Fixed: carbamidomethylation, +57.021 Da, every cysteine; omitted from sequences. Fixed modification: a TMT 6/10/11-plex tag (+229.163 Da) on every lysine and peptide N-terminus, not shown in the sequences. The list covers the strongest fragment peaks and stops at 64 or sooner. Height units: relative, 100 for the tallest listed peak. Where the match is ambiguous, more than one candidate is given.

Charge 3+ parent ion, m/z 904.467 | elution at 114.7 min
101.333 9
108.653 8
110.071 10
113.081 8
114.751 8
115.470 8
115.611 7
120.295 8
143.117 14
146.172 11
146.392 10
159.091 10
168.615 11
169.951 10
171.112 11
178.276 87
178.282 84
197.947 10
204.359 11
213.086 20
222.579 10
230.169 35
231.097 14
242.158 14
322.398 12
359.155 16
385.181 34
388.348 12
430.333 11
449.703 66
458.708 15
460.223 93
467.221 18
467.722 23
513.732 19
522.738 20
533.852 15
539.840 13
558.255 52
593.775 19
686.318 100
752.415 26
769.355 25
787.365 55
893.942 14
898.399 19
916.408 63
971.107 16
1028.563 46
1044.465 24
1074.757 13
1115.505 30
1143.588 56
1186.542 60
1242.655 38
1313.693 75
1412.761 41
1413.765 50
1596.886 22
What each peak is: 752.415 [y6+], 1028.563 [y8+], 1143.588 [y9+], 1242.655 [y10+], 1313.693 [y11+], 1412.761 [y12+], 1596.886 [y14+], 460.223 [b2+], 686.318 [b4+], 787.365 [b5+], 916.408 [b6+], 1044.465 [b7+], 1115.505 [b8+], 1186.542 [b9+], 769.355 [b5-H2O+], 898.399 [b6-H2O+], 143.117 [int VA-CO], 171.112 [int VA], 213.086 [int DP], 231.097 [int ET], 359.155 [int TEQ], 110.071 [imm(H)], 230.169 [cleaved tag], 1413.765 [y12+ M+1]
Match: DDPETEQAALVAVDYINNHVLR
Reliability: 99%
Formula: C115[13C]4H188N31[15N]O40 | Theoretical neutral mass: 2710.3765 Da | Backbone bonds with an ion: 13 of 21 | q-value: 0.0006 | Source protein: Alpha-2-HS-glycoprotein (AHSG, A0A8C0P2U0) | Position in protein: 33-54 | Precursor neutral mass: 2710.379 Da | Termini: one end was not made by the enzyme

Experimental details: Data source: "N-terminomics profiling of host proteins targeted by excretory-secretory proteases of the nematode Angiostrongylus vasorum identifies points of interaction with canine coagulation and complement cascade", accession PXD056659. The study's record names Canis lupus familiaris and Angiostrongylus vasorum. Conditions of this sample: material: serum; health: healthy; tmt channels: Angiostrongylus vasorum ESP-treated and PBS control, 5 dogs each; extract: post-polymer N-terminal peptides (TAILS). Protein digestion was performed with trypsin. Spectra were acquired by HCD fragmentation; the instrument was Orbitrap Fusion Lumos.